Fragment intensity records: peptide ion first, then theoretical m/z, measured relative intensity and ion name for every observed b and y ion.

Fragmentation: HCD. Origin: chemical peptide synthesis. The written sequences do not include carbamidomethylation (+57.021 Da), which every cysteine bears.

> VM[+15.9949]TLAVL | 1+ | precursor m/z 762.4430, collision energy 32
231.170 110 y2
247.111 809 b2
348.159 999 b3
461.243 250 b4
532.280 559 b5
631.348 110 b6

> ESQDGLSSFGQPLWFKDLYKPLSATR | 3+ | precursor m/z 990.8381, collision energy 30
175.119 103 y1
217.082 69 b2
276.167 34 y2
345.140 69 b3
347.204 34 y3
434.236 86 y4
460.167 52 b4
517.189 86 b5
524.811 34 y9++
582.325 103 y10++
630.273 121 b6
644.373 999 y6
646.372 155 y11++
719.906 172 y12++
772.468 276 y7
812.946 172 y13++
918.014 913 y15++
935.531 258 y8
1010.554 379 y17++
1048.615 190 y9
1084.089 258 y18++
1163.642 310 y10
1227.663 34 y21++
1256.173 121 y22++
1291.737 155 y11
1313.687 86 y23++
1438.805 155 y12
1624.885 34 y13

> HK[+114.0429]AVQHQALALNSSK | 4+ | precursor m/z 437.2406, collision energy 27
147.113 50 y1
218.114 20 y4++
234.145 110 y2
274.656 50 y5++
315.167 40 b7+++
321.177 200 y3
338.846 60 b8+++
376.540 10 b9+++
380.204 40 b2
408.217 60 b6++
435.220 539 y4
451.241 20 b3
472.246 300 b7++
507.765 999 b8++
534.793 10 y10++
548.304 280 y5
550.310 140 b4
564.307 589 b9++
599.826 719 b10++
619.341 290 y6
656.368 50 b11++
678.368 30 b5
683.875 20 y13++
732.425 30 y7
803.462 30 y8
815.427 40 b6

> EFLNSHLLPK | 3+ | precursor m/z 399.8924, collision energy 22
147.113 30 y1
244.166 130 y2
304.200 60 y5++
347.716 260 y6++
357.250 30 y3
404.737 999 y7++
461.279 599 y8++
470.334 40 y4
534.814 30 y9++
607.393 40 y5
694.425 40 y6
808.468 20 y7

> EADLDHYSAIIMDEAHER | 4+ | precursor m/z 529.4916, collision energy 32
175.119 150 y1
201.087 30 b2
221.114 50 y3++
256.632 50 y4++
304.162 120 y2
316.114 10 b3
321.154 70 y5++
334.155 30 y8+++
378.667 280 y6++
441.220 280 y3
444.187 719 y7++
500.729 549 y8++
512.258 340 y4
524.581 60 y13+++
557.271 90 y9++
562.923 100 y14+++
592.790 40 y10++
600.618 60 y15+++
636.306 60 y11++
638.960 90 y16+++
641.300 360 y5
717.838 30 y12++
756.327 999 y6
802.351 140 b14++
887.368 789 y7
1000.452 180 y8

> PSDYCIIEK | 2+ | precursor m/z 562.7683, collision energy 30
147.113 170 y1
185.092 200 b2
276.155 180 y2
300.119 180 b3
389.239 180 y3
463.182 80 b4
502.324 70 y4
623.213 170 b5
662.354 150 y5
736.297 200 b6
825.417 230 y6
849.381 60 b7
940.444 460 y7
978.424 30 b8
1027.476 999 y8